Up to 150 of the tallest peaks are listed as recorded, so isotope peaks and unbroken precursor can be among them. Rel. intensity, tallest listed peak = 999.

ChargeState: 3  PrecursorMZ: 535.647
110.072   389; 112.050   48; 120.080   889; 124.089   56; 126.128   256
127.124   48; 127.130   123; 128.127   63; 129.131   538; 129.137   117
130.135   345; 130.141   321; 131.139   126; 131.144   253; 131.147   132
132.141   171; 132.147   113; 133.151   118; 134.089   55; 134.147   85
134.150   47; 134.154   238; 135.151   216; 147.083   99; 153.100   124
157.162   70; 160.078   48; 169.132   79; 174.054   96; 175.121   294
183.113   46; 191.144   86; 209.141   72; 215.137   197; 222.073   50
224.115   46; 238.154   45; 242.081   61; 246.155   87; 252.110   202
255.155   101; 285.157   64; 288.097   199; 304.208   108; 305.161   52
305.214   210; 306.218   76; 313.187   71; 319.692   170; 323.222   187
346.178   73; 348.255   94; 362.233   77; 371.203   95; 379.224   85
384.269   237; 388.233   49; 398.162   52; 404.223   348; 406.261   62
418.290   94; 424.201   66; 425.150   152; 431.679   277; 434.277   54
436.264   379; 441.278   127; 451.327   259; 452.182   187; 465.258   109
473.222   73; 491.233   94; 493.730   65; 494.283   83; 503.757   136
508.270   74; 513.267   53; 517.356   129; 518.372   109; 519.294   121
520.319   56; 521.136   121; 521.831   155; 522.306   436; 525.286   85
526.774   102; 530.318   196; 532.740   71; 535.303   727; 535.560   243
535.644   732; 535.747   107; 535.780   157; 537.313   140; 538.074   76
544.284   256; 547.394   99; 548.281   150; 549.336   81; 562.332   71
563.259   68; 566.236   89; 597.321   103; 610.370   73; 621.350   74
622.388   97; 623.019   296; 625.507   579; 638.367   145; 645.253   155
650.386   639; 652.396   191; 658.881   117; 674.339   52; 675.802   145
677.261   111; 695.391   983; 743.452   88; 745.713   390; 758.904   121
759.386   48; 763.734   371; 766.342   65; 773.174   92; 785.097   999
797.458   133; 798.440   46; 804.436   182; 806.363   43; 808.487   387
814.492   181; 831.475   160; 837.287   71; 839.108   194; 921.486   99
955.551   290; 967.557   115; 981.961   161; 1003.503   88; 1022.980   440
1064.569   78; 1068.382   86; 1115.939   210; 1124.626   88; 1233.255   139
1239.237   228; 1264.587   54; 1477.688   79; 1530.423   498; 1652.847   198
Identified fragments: {"175.121": "y1 +R", "388.233": "y3 +NV", "525.286": "y4 +H", "638.367": "y5 +L", "319.692": "y5^2+", "695.391": "y6 +G", "808.487": "y7 +L", "955.551": "y8 +F", "406.261": "b1 +(+304.21)-T", "537.313": "b2 +M", "650.386": "b3 +L", "797.458": "b4 +F", "967.557": "b6 +LG", "371.203": "y3-NH3", "508.270": "y4-NH3", "621.350": "y5-NH3", "519.294": "b2-H2O", "622.388": "a3", "110.072": "imm. H", "120.080": "imm. F", "305.214": "tag ion", "126.128": "tag reporter", "127.124": "tag reporter", "127.130": "tag reporter", "128.127": "tag reporter", "129.131": "tag reporter", "129.137": "tag reporter", "130.135": "tag reporter", "130.141": "tag reporter", "131.139": "tag reporter", "131.144": "tag reporter", "131.147": "tag reporter", "132.141": "tag reporter", "132.147": "tag reporter", "133.151": "tag reporter", "134.147": "tag reporter", "134.150": "tag reporter", "134.154": "tag reporter", "135.151": "tag reporter", "306.218": "tag ion isotope"}
Ranking:
  (+304.21)-TMLFLGLHNVR (confidence 0.98)
Molecular formula: C67[13C]7H122N18[15N]2O17S; Calculated monoisotopic mass: 1603.9193 Da; Matched intensity: 34%; From protein: Aspartate--tRNA ligase, cytoplasmic (DARS1, P14868); Species: Homo sapiens; Neutral mass: 1603.919 Da; Specificity: one end was not made by the enzyme

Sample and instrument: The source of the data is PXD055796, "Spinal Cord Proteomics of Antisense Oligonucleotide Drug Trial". Species of origin: Homo sapiens. The sample: run type: fraction series; material: spinal cord tissue; extract: high-pH reversed-phase peptide fraction; fraction: 49. Enzymatic digestion was performed using trypsin. Instrument = Orbitrap Astral; fragmentation = HCD.